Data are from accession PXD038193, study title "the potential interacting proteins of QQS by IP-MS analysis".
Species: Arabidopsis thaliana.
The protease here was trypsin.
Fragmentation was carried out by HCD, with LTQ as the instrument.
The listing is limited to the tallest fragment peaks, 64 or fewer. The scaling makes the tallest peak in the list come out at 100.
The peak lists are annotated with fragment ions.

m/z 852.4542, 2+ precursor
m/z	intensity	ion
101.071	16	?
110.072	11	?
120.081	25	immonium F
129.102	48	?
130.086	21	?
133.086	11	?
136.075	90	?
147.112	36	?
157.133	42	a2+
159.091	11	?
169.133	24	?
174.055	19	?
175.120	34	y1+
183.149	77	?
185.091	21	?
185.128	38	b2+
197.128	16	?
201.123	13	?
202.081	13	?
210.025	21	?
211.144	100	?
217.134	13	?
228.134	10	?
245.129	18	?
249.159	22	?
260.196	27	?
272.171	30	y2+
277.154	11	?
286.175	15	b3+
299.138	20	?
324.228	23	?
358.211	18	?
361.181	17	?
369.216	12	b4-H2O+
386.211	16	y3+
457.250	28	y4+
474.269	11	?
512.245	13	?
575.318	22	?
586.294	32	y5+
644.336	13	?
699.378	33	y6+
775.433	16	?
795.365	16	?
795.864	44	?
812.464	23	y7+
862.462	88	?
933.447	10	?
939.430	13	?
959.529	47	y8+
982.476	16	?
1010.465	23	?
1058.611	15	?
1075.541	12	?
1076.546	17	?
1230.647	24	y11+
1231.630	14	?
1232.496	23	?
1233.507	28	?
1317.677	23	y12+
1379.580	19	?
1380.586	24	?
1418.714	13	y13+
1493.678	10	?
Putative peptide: AITTSGDVFLLEANPR
Confidence: 0.99
Could also be: -
Theoretical neutral mass: 1702.8890 Da; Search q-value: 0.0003; Measured neutral mass: 1702.894 Da; Termini: one end was not made by the enzyme